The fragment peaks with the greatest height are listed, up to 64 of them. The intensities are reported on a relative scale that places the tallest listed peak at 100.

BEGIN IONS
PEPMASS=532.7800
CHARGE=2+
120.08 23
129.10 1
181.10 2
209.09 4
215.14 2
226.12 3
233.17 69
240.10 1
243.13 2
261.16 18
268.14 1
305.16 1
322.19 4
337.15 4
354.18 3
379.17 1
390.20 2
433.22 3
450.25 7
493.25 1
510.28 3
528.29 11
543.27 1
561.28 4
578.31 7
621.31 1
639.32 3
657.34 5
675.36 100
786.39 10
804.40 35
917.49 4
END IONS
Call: FIEPQQRF
P(correct): 0.99
Molecular formula: C50H73N13O13
Precursor mass error: +0.3 ppm
Explained intensity: 89%
Neutral mass: 1063.545 Da
Order taken from the database: R7-F8
Marked peaks: 322.19 is y2; 450.25 is y3; 578.31 is y4; 675.36 is y5; 804.40 is y6; 917.49 is y7; 261.16 is b2; 390.20 is b3; 305.16 is y2-NH3; 433.22 is y3-NH3; 561.28 is y4-NH3; 786.39 is y6-H2O; 233.17 is a2; 215.14 is int. IE-CO; 226.12 is int. PQ; 243.13 is int. IE; 354.18 is int. PQQ; 510.28 is int. PQQR; 120.08 is immonium F

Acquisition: The biological source of the sample is Caenorhabditis elegans. Conditions of this sample: strain: syp-4::ha(ie29); gfp::cosa-1(meIs8); genotype: HA-tagged SYP-4, GFP-tagged COSA-1; material: meiotic nuclei from germline; time: young adult (48 hours after L1); medium: peptone-enriched nematode growth medium with E. coli OP50; treatment: bait: anti-HA antibody (SYP-4::HA); extract: anti-HA immunoprecipitation, in-gel digestion. Protease for the digest: chymotrypsin.